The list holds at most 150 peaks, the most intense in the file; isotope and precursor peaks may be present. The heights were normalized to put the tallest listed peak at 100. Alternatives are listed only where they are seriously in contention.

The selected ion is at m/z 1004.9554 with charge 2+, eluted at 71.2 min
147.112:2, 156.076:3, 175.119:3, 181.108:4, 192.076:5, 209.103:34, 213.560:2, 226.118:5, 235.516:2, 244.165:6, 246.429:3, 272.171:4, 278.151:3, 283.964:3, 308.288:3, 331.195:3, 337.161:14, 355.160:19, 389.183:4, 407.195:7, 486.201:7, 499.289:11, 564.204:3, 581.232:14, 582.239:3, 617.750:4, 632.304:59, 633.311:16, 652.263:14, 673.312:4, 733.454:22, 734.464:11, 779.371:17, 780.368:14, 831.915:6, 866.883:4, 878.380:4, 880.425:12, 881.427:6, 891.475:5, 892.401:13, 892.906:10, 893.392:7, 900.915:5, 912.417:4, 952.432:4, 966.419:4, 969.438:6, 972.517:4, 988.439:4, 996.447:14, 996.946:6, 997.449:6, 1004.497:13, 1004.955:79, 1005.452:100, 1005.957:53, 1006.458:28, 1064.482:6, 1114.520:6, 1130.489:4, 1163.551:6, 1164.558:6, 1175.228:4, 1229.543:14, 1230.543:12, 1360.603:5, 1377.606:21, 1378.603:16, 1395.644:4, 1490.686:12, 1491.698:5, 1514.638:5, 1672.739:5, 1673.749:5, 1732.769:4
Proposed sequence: AHQEDAKDAYTFPQEMK
Reliability: near certain, 99%
Modified residues: none | Chemical formula: C87H129N23O30S | Theoretical neutral mass: 2007.8996 Da | Protein's organism: Homo sapiens
Peak identities: {"147.112": "y1 +K", "278.151": "y2 +M", "407.195": "y3 +E", "632.304": "y5 +PQ", "779.371": "y6 +F", "880.425": "y7 +T", "1114.520": "y9 +AY", "1229.543": "y10 +D", "1672.739": "y14", "900.915": "y15^2 +Q", "969.438": "y16^2 +H", "209.103": "b2 +AH", "337.161": "b3 +Q", "581.232": "b5 +ED", "652.263": "b6 +A", "966.419": "b9 +KDA", "1377.606": "b12 +YTF", "389.183": "y3-H2O", "892.401": "y15-NH3^2", "564.204": "b5-NH3", "181.108": "a2", "996.447": "parent-NH3^2", "1004.955": "parent^2", "226.118": "PQ internal", "355.160": "PQE internal", "486.201": "PQEM internal", "582.239": "b5 M+1", "633.311": "y5 M+1", "780.368": "y6 M+1", "881.427": "y7 M+1", "892.906": "y15-NH3^2 M+1", "996.946": "parent-NH3^2 M+1", "997.449": "parent-NH3^2 M+2", "1005.452": "parent^2 M+1", "1005.957": "parent^2 M+2", "1006.458": "parent^2 M+3", "1230.543": "y10 M+1", "1378.603": "b12 M+1", "1673.749": "y14 M+1"}

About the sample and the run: Sample source (organism): Homo sapiens. Sample details: strain: K562; treatment: none (nuclear proteome); extract: nuclear extract, FASP digest; method: label-free, SAX fractionation; fraction: SAX pH 8. Digestion of the proteins employed trypsin. Fragmentation by HCD.